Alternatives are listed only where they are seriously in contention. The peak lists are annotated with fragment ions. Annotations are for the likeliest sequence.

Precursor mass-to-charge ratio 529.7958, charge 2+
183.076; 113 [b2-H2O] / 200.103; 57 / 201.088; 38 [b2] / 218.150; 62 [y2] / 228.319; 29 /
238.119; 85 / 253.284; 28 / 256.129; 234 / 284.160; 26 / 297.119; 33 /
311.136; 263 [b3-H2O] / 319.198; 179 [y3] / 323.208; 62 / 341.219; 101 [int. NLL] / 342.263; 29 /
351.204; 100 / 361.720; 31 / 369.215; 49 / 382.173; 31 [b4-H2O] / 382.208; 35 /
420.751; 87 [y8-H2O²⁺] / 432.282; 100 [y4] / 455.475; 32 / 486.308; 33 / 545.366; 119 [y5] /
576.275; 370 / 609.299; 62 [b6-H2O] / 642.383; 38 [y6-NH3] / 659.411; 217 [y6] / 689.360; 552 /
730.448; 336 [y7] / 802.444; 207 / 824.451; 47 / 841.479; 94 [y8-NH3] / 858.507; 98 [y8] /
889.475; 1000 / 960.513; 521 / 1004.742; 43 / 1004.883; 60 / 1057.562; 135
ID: EAQANLLTAK (high)
Calculated mass: 1057.5768 Da
Precursor error: +0.3 ppm
Intensity explained: 34%
Backbone bonds with an ion: 7 of 9
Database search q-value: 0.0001
Stretches of unproven order: E1-A2, A9-K10

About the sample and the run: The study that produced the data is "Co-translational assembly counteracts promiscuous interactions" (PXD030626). Species of origin: Saccharomyces cerevisiae. Protease for the digest: trypsin. Source instrument: Orbitrap Fusion Lumos. Fragment peaks have been charge-reduced to 1+ wherever their charge could be determined.